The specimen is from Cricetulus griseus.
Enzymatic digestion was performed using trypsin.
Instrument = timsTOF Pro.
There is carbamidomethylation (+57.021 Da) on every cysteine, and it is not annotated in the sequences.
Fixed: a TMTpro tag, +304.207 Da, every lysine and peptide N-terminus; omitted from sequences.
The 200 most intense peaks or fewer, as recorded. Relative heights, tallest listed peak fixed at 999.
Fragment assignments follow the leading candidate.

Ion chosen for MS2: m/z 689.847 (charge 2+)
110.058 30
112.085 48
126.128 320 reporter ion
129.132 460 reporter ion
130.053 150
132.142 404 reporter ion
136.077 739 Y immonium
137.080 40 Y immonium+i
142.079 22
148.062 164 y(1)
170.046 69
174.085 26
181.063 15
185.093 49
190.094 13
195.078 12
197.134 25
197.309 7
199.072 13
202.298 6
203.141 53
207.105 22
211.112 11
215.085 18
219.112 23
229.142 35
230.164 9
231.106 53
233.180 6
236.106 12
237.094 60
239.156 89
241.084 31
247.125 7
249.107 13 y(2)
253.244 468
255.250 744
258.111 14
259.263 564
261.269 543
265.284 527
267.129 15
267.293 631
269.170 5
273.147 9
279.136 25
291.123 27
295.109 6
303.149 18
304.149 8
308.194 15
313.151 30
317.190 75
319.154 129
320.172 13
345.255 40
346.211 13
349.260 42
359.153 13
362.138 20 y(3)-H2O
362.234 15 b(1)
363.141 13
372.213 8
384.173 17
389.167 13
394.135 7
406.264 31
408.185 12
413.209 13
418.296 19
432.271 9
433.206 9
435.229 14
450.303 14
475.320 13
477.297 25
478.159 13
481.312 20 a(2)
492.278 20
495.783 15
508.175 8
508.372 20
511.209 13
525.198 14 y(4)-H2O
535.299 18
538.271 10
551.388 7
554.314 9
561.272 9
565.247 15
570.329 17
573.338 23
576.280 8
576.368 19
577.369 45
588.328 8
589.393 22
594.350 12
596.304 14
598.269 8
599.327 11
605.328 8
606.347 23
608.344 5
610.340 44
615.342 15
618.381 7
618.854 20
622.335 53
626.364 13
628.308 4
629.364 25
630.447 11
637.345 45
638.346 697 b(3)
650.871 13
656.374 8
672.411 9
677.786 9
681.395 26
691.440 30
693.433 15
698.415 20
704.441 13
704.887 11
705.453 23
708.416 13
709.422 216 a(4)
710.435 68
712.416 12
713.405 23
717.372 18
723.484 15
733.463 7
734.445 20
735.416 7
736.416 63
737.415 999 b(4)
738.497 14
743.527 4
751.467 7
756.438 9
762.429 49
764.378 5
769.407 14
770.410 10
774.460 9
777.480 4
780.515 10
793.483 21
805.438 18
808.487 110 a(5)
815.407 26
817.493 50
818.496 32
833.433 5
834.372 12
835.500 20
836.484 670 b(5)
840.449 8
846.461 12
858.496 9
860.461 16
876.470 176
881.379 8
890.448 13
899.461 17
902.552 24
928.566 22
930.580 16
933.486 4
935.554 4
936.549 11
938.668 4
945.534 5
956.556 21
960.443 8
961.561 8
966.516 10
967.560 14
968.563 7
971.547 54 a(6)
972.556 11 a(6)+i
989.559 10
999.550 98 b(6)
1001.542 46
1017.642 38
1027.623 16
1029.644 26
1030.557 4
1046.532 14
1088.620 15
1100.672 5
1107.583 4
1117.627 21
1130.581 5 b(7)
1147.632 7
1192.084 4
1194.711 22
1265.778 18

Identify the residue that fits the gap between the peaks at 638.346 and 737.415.
They sit 99.069 apart, and that matches valine (V) (residue mass 99.068).

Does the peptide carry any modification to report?
Modifications to report: none.

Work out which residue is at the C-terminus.
Glutamate, i.e. E.

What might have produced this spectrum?
GFEVVYMTE (prob. 0.95)